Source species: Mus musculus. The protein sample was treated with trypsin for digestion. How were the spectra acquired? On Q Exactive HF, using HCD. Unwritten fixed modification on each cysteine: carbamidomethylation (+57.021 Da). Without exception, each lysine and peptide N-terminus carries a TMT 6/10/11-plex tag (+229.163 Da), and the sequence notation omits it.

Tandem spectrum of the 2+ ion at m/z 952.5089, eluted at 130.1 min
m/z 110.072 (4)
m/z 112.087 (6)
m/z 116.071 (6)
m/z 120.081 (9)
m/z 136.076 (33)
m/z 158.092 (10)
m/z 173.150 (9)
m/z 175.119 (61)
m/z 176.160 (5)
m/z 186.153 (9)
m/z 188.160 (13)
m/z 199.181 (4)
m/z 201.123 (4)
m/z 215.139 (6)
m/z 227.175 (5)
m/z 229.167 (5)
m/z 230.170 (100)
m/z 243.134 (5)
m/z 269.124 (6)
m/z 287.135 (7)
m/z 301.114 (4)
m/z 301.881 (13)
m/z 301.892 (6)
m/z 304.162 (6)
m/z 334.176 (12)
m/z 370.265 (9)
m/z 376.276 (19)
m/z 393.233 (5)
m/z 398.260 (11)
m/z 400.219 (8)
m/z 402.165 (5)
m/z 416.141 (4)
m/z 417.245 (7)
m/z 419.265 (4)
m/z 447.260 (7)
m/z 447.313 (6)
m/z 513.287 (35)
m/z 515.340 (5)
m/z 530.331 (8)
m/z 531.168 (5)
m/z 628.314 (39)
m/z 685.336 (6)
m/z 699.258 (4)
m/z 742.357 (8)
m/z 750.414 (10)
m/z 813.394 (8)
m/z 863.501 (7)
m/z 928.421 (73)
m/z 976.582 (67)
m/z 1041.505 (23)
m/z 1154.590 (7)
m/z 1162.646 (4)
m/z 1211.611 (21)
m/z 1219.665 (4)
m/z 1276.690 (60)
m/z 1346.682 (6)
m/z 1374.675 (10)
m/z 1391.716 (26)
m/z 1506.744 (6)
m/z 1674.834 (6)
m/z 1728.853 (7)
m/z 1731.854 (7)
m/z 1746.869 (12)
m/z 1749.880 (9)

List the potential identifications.
  PADDGGADILGYILER 90%

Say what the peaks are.
112.087: immonium R-NH3, 136.076: immonium Y, 158.092: y1-NH3, 175.119: y1, 199.181: internal IL-CO, 215.139: internal LE-CO, 227.175: internal IL, 230.170: intact tag, 243.134: internal LE, 287.135: y2-NH3, 301.114: internal DGGA, 304.162: y2, 334.176: internal LGY, 370.265: a2, 398.260: b2, 400.219: y3-NH3, 417.245: y3, 447.260: internal ILGY, 513.287: b3, 530.331: y4, 628.314: b4, 685.336: b5, 742.357: b6, 750.414: y6, 813.394: b7, 863.501: y7, 928.421: b8, 976.582: y8, 1041.505: b9, 1154.590: b10, 1162.646: y10, 1211.611: b11, 1219.665: y11, 1276.690: y12, 1346.682: a12, 1374.675: b12, 1391.716: y13, 1506.744: y14

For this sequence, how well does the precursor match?
The calculated m/z equals 952.5018; accordingly, the error equals +7.5 ppm.